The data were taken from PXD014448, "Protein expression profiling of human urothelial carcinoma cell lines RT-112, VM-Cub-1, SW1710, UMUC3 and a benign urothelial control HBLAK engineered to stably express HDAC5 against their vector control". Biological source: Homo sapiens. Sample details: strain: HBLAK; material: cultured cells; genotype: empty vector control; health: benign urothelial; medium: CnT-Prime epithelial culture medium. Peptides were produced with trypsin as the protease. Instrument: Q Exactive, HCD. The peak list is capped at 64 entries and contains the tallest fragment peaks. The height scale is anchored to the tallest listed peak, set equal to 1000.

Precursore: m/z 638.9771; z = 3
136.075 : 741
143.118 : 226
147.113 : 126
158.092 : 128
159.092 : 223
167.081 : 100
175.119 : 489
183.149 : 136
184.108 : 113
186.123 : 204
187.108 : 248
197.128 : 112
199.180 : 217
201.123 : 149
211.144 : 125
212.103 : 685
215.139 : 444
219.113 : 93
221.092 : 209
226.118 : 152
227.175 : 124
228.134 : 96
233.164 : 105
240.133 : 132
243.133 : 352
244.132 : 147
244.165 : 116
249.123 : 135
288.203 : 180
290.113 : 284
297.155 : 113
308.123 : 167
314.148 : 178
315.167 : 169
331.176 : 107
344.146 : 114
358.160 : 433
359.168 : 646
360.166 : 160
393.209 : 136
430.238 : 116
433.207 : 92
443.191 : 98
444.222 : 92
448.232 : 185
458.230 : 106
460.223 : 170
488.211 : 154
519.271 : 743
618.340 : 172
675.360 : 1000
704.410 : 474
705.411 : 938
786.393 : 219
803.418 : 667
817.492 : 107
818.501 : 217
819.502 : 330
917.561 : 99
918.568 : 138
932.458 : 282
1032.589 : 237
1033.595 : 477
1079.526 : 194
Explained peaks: 175.119 (y1 +R) | 288.203 (y2 +L) | 448.232 (y3 +C[Carbamidomethyl]) | 519.271 (y4 +A) | 618.340 (y5 +V) | 675.360 (y6 +G) | 803.418 (y7 +Q) | 932.458 (y8 +E) | 1079.526 (y9 +F) | 221.092 (b2 +YG) | 308.123 (b3 +S) | 158.092 (y1-NH3) | 786.393 (y7-NH3) | 290.113 (b3-H2O) | 460.223 (b5-H2O) | 228.134 (int GVA) | 315.167 (int GSVA) | 488.211 (int PNFE) | 136.075 (imm Y)
Assignment: YGSVAFPNFEQGVAC[Carbamidomethyl]LR (near certain)
PTMs: carbamidomethylation on C15
Formula: C86H127N23O25S
Precursor mass error: +0.0 ppm
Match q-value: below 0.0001
Protein match: Alkyldihydroxyacetonephosphate synthase, peroxisomal (AGPS, O00116)
Position in protein: 390-406
Organism: Homo sapiens
Residues the ladder does not order: Y1-G2, V4-N8